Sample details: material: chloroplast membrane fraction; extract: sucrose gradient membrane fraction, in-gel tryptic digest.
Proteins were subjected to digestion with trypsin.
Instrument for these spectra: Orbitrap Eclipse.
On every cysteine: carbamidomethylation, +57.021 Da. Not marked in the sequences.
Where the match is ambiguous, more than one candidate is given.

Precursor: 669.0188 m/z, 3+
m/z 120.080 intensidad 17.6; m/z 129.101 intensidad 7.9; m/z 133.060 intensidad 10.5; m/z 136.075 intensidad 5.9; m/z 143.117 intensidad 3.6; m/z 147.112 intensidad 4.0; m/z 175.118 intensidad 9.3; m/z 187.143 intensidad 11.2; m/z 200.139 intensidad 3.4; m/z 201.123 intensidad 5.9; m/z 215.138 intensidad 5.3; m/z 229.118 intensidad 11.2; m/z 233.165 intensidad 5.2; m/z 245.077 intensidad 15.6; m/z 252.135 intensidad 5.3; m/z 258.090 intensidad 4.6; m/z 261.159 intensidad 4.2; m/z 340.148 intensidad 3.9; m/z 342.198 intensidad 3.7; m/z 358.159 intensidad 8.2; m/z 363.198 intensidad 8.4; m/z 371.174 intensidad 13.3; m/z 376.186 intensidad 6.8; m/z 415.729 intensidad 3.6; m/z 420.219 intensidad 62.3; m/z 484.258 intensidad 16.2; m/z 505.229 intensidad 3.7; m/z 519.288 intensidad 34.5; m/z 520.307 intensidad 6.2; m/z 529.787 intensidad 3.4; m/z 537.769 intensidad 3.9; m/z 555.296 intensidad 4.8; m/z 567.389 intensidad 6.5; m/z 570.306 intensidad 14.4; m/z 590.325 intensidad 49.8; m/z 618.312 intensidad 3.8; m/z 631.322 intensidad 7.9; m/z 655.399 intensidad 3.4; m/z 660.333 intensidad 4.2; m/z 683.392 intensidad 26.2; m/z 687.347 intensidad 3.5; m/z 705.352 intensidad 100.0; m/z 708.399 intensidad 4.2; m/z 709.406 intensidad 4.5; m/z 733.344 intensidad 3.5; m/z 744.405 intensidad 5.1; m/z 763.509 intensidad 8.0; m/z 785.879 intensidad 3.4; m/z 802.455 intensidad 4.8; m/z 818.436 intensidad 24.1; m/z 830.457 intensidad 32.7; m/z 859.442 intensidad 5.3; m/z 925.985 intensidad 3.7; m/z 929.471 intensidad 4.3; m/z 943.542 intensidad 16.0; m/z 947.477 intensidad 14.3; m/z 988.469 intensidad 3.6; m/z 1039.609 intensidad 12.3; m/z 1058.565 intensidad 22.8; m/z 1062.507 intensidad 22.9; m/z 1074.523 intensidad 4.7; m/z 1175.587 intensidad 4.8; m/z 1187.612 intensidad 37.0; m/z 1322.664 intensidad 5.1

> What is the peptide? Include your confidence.
KAPCIIFIDEIDAVGSTR
Estimated probability: 99%

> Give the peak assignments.
y7 = 705.35 | y4 = 420.22 | y6 = 590.33 | b10 = 1187.61 | y5 = 519.29 | b7 = 830.46 | b6 = 683.39 | y8 = 818.44 | y10 = 1062.51 | b9 = 1058.57 | immonium F = 120.08 | int(PCII) = 484.26 | b8 = 943.54 | int(DE) = 245.08 | b5 = 570.31 | y9 = 947.48 | int(PCI) = 371.17 | b4²⁺ = 229.12 | y1 = 175.12 | y3 = 363.20 | int(IDE) = 358.16 | int(PCIIF) = 631.32 | int(FID) = 376.19 | int(IF-CO) = 233.17 | y12 = 1322.66 | y11 = 1175.59 | int(PC) = 258.09 | y9-H2O = 929.47 | int(IF) = 261.16 | int(IDE-H2O) = 340.15 | b6²⁺ = 342.20 | int(FIDE) = 505.23 | b7²⁺ = 415.73 | y7-H2O = 687.35 | a6 = 655.40 | b9²⁺ = 529.79 | b2 = 200.14

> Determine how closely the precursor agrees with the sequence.
From the calculated m/z, 669.0189, an error of -0.2 ppm follows.

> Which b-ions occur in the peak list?
b2, b4, b5, b6, b7, b8, b9 and b10.

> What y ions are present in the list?
y1, y3, y4, y5, y6, y7, y8, y9, y10, y11 and y12.